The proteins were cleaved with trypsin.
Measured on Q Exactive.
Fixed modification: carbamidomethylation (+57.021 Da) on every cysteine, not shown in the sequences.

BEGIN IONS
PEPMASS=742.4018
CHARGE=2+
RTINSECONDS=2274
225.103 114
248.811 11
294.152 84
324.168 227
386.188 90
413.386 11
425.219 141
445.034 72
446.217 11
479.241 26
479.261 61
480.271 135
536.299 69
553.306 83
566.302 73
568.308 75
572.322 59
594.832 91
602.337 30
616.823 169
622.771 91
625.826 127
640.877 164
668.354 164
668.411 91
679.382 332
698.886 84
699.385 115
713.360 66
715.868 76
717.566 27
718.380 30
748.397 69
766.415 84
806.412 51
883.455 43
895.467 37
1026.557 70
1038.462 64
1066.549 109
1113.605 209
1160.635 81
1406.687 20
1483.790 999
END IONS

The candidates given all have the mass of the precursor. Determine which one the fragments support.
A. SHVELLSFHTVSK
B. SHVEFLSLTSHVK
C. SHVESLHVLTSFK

The answer is A.

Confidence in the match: firm, 99%
Fragment ions: 324.17 = b3+, 425.22 = internal HTVS, 479.26 = internal HVEL, 553.31 = y5-H2O+, 566.30 = b5+, 616.82 = b11-H2O++, 625.83 = b11++, 679.38 = b6+, 698.89 = y12++, 699.39 = y12++ isotope, 718.38 = y6+, 748.40 = b7-H2O+, 766.42 = b7+, 895.47 = b8-H2O+, 1160.64 = y10+, 1483.79 = precursor+